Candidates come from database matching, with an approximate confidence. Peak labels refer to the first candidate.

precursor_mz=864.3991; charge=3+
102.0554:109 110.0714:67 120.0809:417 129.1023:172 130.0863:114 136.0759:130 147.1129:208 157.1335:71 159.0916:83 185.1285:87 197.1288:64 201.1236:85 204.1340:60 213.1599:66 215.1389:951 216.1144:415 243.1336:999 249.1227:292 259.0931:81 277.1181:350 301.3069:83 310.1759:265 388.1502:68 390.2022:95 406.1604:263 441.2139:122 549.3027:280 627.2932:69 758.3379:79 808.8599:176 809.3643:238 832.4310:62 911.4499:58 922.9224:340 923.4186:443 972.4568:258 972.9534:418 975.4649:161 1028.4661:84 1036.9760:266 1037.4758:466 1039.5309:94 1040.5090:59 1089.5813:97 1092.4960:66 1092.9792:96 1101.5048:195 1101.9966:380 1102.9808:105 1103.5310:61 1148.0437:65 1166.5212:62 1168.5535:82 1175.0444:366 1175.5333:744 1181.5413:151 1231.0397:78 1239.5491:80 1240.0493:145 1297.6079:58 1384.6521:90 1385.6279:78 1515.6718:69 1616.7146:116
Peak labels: 147.1129: y1 +K | 310.1759: y2 +Y | 441.2139: y3 +M | 627.2932: y4 +W | 911.4499: y6 +RQ | 1039.5309: y7 +Q | 1168.5535: y8 +E | 1297.6079: y9 +E | 1384.6521: y10 +S | 1515.6718: y11 +M | 758.3379: y11²⁺ | 1616.7146: y12 +T | 808.8599: y12²⁺ | 922.9224: y14²⁺ +DI | 972.4568: y15²⁺ +V | 1036.9760: y16²⁺ +E | 1101.5048: y17²⁺ +E | 1175.0444: y18²⁺ +F | 1239.5491: y19²⁺ +E | 243.1336: b2 +IE | 390.2022: b3 +F | 975.4649: b8 | 129.1023: y1-H2O | 130.0863: y1-NH3 | 1028.4661: y16-NH3²⁺ | 1092.4960: y17-H2O²⁺ | 1092.9792: y17-NH3²⁺ | 1166.5212: y18-NH3²⁺ | 1231.0397: y19-NH3²⁺ | 215.1389: a2 | 249.1227: internal EF-CO | 259.0931: internal EE | 277.1181: internal EF | 388.1502: internal EFE-H2O | 406.1604: internal EFE | 102.0554: immonium E | 120.0809: immonium F | 136.0759: immonium Y | 159.0916: immonium W | 809.3643: y12²⁺ M+1 | 923.4186: y14²⁺ M+1 | 972.9534: y15²⁺ M+1 | 1037.4758: y16²⁺ M+1 | 1240.0493: y19²⁺ M+1
Assignment: IEFEEVDITMSEEQRQWMYK - secure, 99%
PTMs: none
Chemical formula: C114H171N27O38S2
Explained intensity: 75%
Backbone bonds with an ion: 17 of 19
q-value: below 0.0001
Protein's organism: Mus musculus
Neutral mass: 2590.175 Da
Stretches of unproven order: D7-I8, R15-Q16

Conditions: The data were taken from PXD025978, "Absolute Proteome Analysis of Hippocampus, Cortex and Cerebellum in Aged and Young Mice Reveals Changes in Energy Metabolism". The sample material stems from Mus musculus. Recorded for this sample: strain: C57BL/10J; extract: SDS lysate, MED FASP LysC and trypsin digest. Digestion enzyme: trypsin. Precursors were fragmented using HCD; instrument: Q Exactive HF.